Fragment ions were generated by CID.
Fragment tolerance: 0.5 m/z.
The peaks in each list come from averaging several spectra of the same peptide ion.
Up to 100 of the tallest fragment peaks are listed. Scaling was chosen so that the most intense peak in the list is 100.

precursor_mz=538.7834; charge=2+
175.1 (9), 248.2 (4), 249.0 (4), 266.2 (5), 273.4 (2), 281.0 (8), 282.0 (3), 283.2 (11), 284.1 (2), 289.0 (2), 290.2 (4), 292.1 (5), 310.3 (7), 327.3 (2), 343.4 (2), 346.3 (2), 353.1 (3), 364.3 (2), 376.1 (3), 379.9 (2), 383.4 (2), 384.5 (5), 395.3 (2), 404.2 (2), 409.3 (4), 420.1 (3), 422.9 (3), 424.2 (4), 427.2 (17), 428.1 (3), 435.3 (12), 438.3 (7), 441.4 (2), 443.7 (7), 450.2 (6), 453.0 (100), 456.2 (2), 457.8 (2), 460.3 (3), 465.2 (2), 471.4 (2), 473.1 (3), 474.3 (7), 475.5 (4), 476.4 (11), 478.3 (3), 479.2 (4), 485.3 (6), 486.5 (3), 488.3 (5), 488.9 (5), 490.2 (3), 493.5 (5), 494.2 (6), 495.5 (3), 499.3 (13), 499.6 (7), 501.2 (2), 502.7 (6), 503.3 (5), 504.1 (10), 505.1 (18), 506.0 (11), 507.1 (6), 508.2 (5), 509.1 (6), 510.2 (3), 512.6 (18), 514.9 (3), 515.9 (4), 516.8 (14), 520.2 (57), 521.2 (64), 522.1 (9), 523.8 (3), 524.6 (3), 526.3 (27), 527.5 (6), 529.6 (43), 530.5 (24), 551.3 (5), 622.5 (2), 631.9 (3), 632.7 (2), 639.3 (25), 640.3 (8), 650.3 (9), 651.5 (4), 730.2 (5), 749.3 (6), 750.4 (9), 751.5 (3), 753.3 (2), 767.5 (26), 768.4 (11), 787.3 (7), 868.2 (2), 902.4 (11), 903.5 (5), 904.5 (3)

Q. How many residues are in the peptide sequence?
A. The peptide has 9 residues.

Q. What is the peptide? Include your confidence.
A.
1. TAHQLVHDR | 0.99

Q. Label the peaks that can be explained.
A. 453.0 (y7++), 529.6 (parent-H2O++), 526.3 (y4), 767.5 (y6), 639.3 (y5), 427.2 (y3), 768.4 (y6 iso1), 902.4 (b8), 650.3 (b6), 750.4 (y6-NH3), 175.1 (y1), 640.3 (y5 iso1), 903.5 (b8 iso1), 551.3 (b5), 292.1 (b3-H2O), 290.2 (y2), 428.1 (y3 iso1), 751.5 (y6-NH3 iso1)